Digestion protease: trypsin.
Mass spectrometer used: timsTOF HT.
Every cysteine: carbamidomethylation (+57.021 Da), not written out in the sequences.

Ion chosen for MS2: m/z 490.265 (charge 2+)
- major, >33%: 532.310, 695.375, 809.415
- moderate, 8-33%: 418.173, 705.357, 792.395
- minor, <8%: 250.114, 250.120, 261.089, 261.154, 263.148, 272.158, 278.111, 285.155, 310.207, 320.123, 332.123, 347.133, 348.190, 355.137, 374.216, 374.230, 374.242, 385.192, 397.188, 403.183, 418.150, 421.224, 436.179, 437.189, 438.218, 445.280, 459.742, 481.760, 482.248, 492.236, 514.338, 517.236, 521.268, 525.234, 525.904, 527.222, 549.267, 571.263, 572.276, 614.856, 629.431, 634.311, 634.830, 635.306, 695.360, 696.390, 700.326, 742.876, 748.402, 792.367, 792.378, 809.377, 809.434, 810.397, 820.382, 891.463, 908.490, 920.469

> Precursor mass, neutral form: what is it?
978.515 Da, found by subtracting 1.00728 from the m/z and multiplying the difference by 2.

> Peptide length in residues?
It contains 9 residues.

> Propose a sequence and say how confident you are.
{"AVNYSAINK": "high, 99%"}

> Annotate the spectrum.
[(261.154, "y2"), (285.155, "b3"), (348.190, "y6++"), (374.242, "y3"), (445.280, "y4"), (481.760, "prec-NH3++"), (517.236, "b5-H2O"), (532.310, "y5"), (695.375, "y6"), (792.395, "y7-NH3"), (809.415, "y7"), (891.463, "y8-NH3"), (908.490, "y8")]

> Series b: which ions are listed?
b3.

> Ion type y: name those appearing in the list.
y2, y3, y4, y5, y6, y7 and y8.